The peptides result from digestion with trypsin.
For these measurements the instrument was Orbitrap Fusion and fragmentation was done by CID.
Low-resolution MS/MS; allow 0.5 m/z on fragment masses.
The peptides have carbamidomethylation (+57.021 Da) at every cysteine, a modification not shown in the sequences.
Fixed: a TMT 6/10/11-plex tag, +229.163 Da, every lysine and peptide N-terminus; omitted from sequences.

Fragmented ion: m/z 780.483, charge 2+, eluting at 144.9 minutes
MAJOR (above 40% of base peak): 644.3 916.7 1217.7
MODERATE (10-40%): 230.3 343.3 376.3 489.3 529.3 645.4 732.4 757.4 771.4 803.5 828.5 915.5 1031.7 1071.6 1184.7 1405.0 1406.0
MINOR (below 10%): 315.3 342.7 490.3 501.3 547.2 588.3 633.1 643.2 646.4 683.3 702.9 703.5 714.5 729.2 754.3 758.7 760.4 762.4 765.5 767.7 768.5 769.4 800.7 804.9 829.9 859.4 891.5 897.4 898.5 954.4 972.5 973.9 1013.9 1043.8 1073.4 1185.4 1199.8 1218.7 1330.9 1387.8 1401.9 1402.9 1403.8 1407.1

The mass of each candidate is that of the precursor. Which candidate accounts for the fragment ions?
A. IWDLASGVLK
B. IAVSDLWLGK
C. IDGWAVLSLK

Choice A (IWDLASGVLK). Number of matched b and y ions: 17 for A, 6 for B and 7 for C.

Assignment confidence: very strong
Peaks accounted for: b3 at 644.3 | y7 at 916.7 | y9 at 1217.7 | y5 at 732.4 | y6 at 803.5 | b5 at 828.5 | b4 at 757.4 | y4 at 645.4 | y2 at 489.3 | y8 at 1031.7 | b8 at 1071.6 | y1 at 376.3 | b1 at 343.3 | precursor-H2O++ at 771.4 | b9 at 1184.7 | b2 at 529.3 | b6 at 915.5 | a1 at 315.3 | b7 at 972.5 | y9 M+1 at 1218.7 | y3 at 588.3 | y7-H2O at 898.5 | b6-H2O at 897.4 | y4 M+1 at 646.4 | a2 at 501.3 | y2 M+1 at 490.3